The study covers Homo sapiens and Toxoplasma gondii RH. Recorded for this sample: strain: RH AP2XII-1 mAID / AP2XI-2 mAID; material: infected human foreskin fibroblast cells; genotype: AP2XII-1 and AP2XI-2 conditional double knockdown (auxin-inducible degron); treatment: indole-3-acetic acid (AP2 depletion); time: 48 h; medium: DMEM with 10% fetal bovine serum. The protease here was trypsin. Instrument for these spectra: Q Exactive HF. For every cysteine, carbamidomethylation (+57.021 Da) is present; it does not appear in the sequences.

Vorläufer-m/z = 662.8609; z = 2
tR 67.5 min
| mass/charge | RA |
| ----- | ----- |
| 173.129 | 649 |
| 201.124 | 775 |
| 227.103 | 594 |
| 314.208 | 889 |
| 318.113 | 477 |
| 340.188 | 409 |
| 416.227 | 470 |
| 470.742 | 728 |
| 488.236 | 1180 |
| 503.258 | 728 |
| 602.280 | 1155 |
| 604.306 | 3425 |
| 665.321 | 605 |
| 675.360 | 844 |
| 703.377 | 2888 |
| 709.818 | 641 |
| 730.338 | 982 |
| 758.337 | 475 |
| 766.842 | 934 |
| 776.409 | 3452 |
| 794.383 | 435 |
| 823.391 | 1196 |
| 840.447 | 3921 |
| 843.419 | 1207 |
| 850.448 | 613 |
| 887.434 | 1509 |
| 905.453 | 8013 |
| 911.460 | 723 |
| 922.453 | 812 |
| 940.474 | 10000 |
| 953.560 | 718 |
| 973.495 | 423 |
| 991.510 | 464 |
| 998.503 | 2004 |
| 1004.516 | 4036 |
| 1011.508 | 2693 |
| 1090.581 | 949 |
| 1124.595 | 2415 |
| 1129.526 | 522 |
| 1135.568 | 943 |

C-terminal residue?
K = lysine.

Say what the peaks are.
| m/z | ion |
|---|---|
| 488.24 | y4 |
| 602.28 | y5 |
| 730.34 | y6 |
| 843.42 | y7 |
| 940.47 | y8 |
| 470.74 | y8^2+ |
| 1011.51 | y9 |
| 1124.60 | y10 |
| 201.12 | b2 |
| 314.21 | b3 |
| 173.13 | a2 |

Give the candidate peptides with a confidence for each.
- TVLAPLQNPDEK - 0.99

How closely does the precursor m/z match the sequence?
m/z (calc) = 662.8590; error = +2.9 ppm.

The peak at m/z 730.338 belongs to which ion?
m/z 730.338 is assigned as y6, that is, the last 6 residues (QNPDEK), charge 1+.